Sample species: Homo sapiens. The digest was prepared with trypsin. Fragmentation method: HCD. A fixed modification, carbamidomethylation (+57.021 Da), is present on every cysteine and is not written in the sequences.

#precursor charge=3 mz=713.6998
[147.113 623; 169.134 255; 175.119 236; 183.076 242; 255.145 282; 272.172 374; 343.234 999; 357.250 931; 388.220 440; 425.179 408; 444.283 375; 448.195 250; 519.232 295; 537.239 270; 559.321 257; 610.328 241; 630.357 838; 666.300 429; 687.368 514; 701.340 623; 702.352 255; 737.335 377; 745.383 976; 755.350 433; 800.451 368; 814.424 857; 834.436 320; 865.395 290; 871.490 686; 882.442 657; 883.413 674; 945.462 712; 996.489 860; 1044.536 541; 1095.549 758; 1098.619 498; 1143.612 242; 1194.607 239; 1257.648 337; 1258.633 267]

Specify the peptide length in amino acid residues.
19 residues long.

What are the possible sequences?
RLSSPCIMVVNHDASSIPR (near certain, 99%)

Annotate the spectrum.
y1 at 175.119 | y2-NH3 at 255.145 | y2 at 272.172 | y5 at 559.321 | y6 at 630.357 | b6 at 701.340 | y7 at 745.383 | b7 at 814.424 | y8 at 882.442 | y16-NH3++ at 883.413 | b8 at 945.462 | y9 at 996.489 | b9 at 1044.536 | y10 at 1095.549 | b10 at 1143.612 | y11 at 1194.607 | b11 at 1257.648

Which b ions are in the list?
b6, b7, b8, b9, b10 and b11.

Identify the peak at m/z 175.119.
At m/z 175.119 the ion is y1, which denotes the last residue (R), charge 1+.